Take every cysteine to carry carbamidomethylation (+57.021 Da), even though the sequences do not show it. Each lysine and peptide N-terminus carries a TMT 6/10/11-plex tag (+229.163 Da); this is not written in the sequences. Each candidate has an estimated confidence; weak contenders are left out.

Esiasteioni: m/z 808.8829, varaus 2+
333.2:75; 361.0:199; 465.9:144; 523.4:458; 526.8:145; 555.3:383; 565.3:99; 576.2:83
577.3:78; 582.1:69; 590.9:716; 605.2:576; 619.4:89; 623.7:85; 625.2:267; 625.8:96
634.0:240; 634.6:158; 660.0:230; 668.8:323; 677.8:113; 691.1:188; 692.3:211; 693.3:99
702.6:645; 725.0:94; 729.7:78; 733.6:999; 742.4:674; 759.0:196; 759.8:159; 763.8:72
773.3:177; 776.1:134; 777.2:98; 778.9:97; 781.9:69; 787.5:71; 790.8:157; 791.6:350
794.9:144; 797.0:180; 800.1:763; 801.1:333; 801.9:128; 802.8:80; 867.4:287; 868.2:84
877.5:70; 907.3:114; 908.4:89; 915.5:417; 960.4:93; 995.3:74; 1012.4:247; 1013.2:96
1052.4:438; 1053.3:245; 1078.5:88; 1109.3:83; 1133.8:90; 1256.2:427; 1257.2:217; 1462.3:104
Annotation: y(6) (565.3); y(10) (1012.4); y(12) (1256.2); b(1) (361.0); b(3) (605.2); b(7) (1052.4); b(7)++ (526.8); b(8) (1109.3); b(8)++ (555.3); b(9)++ (590.9); b(11)++ (677.8); b(12)++ (742.4); y(10)-NH3 (995.3); a(1) (333.2); a(5) (773.3); b(4) or y(7) (702.6); b(6) or y(9) (915.5); precursor-H2O++ (800.1); y(10) 13C (1013.2); b(7) 13C (1053.3); y(12) 13C (1257.2)
Sequences that fit:
#1 MPFPVNHGASSED	near certain
Mods: only the fixed ones
Molecular formula: C67[13C]4H106N17[15N]O23S
Theoretical neutral mass: 1615.7503 Da
Mass error: +0.6 ppm
Matched intensity: 48%
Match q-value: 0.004
Measured neutral mass: 1615.751 Da
Termini: one end was not made by the enzyme
Order not fixed by the main ion series: P2-F3, P4-H7

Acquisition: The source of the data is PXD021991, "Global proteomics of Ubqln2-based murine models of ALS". Organisms in this study: Homo sapiens and Mus musculus. Sample conditions: material: hippocampus; tmt channels: Ubqln2 knockout and wild type littermates mixed; method: TMT10-plex SPS-MS3, Orbitrap Fusion; fraction: 9. The digestion used trypsin. Peptide fragmentation: CID. Fragment m/z values are accurate only to about 0.5.